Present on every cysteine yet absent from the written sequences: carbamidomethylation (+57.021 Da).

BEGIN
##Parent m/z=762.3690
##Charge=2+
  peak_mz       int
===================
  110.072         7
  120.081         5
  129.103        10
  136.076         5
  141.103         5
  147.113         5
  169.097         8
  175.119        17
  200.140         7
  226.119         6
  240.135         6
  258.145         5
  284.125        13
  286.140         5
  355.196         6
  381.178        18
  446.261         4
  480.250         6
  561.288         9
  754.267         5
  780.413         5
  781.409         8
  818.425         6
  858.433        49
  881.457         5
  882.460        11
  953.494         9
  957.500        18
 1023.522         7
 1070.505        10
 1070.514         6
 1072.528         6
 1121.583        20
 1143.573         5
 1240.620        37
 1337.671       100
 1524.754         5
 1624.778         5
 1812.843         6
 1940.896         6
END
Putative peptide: DAPPADVPSLGEAER
Probability correct: 0.99
Theoretical neutral mass: 1522.7264 Da | Precursor error: -1.9 ppm | Bonds covered: 7 of 14 | Source protein: Uncharacterized protein (SRIMR7_32120, A0ABY3Z9I7) | Organism: Streptomyces rimosus | Neutral mass: 1522.723 Da | Residues whose order the peaks leave open: D1-A2, P8-E14
Fragment ions: int(AP-CO) (141.103); int(AP) (169.097); y1 (175.119); int(SLG-H2O) (240.135); int(SLG) (258.145); b3 (284.125); int(ADV) (286.140); int(PSLG) (355.196); b4 (381.178); int(PPADV) (480.250); y8 (858.433); y9 (957.500); y10 (1072.528); y11 (1143.573); y12 (1240.620); y13 (1337.671)

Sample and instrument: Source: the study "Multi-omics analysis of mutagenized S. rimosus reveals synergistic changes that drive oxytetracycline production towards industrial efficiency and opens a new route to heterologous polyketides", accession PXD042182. The sample originates from Streptomyces rimosus subsp. rimosus. Experimental condition: material: cells. Digestion enzyme: trypsin. Source instrument: Q Exactive HF. Fragments with a clear isotope pattern were recalculated as singly charged ions.